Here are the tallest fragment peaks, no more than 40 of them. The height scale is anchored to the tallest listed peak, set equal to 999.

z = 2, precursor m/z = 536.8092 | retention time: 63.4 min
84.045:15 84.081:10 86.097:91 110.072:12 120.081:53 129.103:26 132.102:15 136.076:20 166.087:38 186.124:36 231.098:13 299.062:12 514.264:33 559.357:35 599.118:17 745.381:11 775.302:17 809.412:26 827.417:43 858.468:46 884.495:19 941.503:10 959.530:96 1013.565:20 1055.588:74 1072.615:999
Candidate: RELDTLRGI
Confidence in the match: 0.90
Molecular formula: C45H81N15O15; Mass error: +0.2 ppm; Share of listed intensity explained: 67%; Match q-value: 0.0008; Source protein: CCAAT/enhancer-binding protein alpha (CEBPA, P49715); Protein positions: 333-341; Species: Homo sapiens; Order not fixed by the main ion series: R1-D4, T5-R7
Marked peaks: 84.05 -> immonium E-H2O; 86.10 -> immonium L/I; 132.10 -> y1; 514.26 -> b4; 559.36 -> y5; 884.50 -> b7; 1072.62 -> p

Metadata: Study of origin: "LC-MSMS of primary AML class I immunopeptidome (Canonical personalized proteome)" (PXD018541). The sample is from Homo sapiens. Sample conditions: material: xenograft tumor from NSG mouse; clinical group: acute myeloid leukemia; extract: MHC class I peptides. These are peptides measured without any protease digest. Source instrument: Q Exactive HF.